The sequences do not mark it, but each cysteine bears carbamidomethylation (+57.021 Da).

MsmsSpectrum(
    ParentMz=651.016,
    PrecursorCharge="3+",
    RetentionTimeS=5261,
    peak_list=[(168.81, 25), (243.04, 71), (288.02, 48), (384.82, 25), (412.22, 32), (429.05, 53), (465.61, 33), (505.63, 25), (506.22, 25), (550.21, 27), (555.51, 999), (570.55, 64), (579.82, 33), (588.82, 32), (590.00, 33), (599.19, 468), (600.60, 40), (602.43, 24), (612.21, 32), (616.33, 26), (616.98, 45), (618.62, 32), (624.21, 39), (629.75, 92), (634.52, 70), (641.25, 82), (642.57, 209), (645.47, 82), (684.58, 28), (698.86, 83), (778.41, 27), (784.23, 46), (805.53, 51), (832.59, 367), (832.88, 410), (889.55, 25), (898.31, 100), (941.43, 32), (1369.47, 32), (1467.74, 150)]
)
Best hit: GVMPVAEEKPCVPEAPLK
Confidence: 0.90
Also possible: none close
Explained intensity: 64%
Protein match: Uncharacterized protein (dnm_059080, A0A975BQJ3)
Location: 31-48
Taxon: Desulfonema magnum
Measured neutral mass: 1950.026 Da
Residues whose order the peaks leave open: G1-V2, E8-K9, P10-K18
Ion assignments: b3 at 288.02 | y9 2+ at 505.63 | y15 3+ or b6 at 555.51 | y16 3+ at 599.19 | y11 2+ at 634.52 | b12-NH3 2+ at 641.25 | precursor-H2O 3+ at 645.47 | b7 at 684.58 | y12 2+ at 698.86 | y14 2+ at 784.23 | y15 2+ at 832.88 | y16 2+ at 898.31 | b9 at 941.43 | y13 at 1467.74

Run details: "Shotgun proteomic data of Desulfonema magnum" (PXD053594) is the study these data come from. organism=Desulfonema magnum str. Montpellier. Sample conditions: material: cells; medium: succinate; extract: whole-cell lysate, in-solution tryptic digest (shotgun). Protein digestion was performed with trypsin. MS instrument: Bruker Daltonics amaZon series. Fragment tolerance: 0.5 m/z.